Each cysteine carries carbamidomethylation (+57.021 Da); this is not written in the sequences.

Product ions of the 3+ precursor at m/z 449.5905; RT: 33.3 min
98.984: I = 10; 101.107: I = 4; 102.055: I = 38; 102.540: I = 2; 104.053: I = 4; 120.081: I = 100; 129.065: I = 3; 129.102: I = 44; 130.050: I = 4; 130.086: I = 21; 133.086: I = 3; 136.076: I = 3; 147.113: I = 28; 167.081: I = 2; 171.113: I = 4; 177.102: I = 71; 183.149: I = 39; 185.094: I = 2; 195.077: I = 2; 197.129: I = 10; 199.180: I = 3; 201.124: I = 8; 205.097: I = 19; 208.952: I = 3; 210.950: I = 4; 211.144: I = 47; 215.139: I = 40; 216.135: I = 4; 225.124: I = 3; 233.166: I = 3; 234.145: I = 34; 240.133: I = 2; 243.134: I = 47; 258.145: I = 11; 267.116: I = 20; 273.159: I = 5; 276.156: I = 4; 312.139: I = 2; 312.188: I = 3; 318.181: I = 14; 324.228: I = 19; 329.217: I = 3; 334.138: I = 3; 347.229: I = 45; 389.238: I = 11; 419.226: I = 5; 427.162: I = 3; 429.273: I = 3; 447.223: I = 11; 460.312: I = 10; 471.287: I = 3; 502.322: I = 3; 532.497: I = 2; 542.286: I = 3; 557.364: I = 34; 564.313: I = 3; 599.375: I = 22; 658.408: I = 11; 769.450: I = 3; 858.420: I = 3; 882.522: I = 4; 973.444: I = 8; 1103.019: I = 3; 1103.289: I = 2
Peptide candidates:
  GFLEIETPILSK, very strong, 99%
Molecular formula: C63H103N13O19
From protein: Aspartate--tRNA(Asp/Asn) ligase (aspS, P56459)
Residues: 156-167
Protein's organism: Helicobacter pylori
Precursor neutral mass: 1345.750 Da
Order not shown by the fragments: G1-F2, I5-E6
Explained peaks:
  101.107 immonium K
  102.055 immonium E
  120.081 immonium F
  129.102 y1-18
  130.086 y1-17
  147.113 y1
  177.102 a2
  183.149 internal-PI-28
  201.124 internal-LS
  205.097 b2
  211.144 internal-PI
  215.139 internal-LE-28
  216.135 y2-18
  225.124 internal-LE-18
  234.145 y2
  243.134 internal-LE
  318.181 b3
  324.228 internal-PIL
  329.217 y3-18
  347.229 y3
  419.226 a4
  447.223 b4
  460.312 y4
  557.364 y5
  658.408 y6
  769.450 y7-18
  882.522 y8-18

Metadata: Sample conditions: organism: Helicobacter pylori. Digestion was done with trypsin.